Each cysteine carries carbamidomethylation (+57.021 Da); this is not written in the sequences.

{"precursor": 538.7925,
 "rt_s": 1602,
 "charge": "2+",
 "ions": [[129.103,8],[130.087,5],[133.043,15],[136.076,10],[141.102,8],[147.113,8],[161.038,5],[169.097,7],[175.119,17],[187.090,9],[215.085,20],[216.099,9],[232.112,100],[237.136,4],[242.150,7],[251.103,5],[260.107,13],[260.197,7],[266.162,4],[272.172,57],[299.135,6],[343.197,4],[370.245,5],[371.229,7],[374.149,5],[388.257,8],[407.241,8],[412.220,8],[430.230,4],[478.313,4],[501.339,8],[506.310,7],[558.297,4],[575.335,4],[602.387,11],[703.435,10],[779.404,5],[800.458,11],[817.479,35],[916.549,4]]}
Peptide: CVNTTLQIK
Confidence: 0.99
PTMs: only the fixed ones
Precursor mass error: +0.8 ppm
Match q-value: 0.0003
Protein: Adenylyl cyclase-associated protein 1 (CAP1, Q01518)
Residues: 356-364
Protein's organism: Homo sapiens
Neutral mass: 1075.570 Da
Order taken from the database: none
Identified fragments: a2 232.112 | y7 817.479 | a1 133.043 | b2 260.107 | y7-NH3 800.458 | y5 602.387 | y6 703.435 | int NT 216.099 | y1-H2O 129.103 | y4 501.339 | y1 147.113 | y3 388.257 | y2 260.197 | int LQ 242.150 | y3-NH3 371.229 | y1-NH3 130.087 | y3-H2O 370.245 | b3 374.149 | y8 916.549 | int NTTL 430.230 | int TLQ 343.197

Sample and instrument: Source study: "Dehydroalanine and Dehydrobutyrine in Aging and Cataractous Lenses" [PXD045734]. Species: Homo sapiens. Sample details: material: lens fiber cells; extract: urea-insoluble fraction. Peptides were produced with trypsin as the protease. Instrument: Q Exactive (fragmentation by HCD).